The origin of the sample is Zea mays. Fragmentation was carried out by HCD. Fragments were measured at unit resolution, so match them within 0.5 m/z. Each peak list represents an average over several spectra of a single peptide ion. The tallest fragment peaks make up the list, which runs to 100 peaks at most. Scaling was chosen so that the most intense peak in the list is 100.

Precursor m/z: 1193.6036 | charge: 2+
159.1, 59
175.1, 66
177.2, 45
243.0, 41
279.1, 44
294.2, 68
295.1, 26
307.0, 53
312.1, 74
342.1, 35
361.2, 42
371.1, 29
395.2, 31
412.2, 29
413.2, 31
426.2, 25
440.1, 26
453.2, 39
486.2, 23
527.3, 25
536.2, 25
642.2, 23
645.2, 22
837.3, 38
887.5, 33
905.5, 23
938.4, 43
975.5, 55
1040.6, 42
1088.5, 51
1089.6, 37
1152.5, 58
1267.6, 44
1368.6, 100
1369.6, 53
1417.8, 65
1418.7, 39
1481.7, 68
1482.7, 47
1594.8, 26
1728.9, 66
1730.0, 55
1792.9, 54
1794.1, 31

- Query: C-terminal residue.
  That is arginine (R).

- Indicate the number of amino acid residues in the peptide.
  Peptide length = 20 residues.

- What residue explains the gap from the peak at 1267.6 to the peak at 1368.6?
  The match is threonine (T): gap 101.0, residue mass 101.0.

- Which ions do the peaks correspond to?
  {"y1 +R": 175.1, "y2 +W": 361.2, "y6": 837.3, "y7 +T": 938.4, "y9 +IT": 1152.5, "y10 +D": 1267.6, "y11 +T": 1368.6, "y12 +I": 1481.7, "y13 +I": 1594.8, "y15 +PT": 1792.9, "b8": 905.5, "b8-18": 887.5, "a2": 177.2, "immonium W": 159.1, "y11 isotope": 1369.6, "y12 isotope": 1482.7, "y15 isotope": 1794.1}

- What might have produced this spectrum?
  GFFIEPTIITDITTSM[+15.9949]EIWR
Conf.: high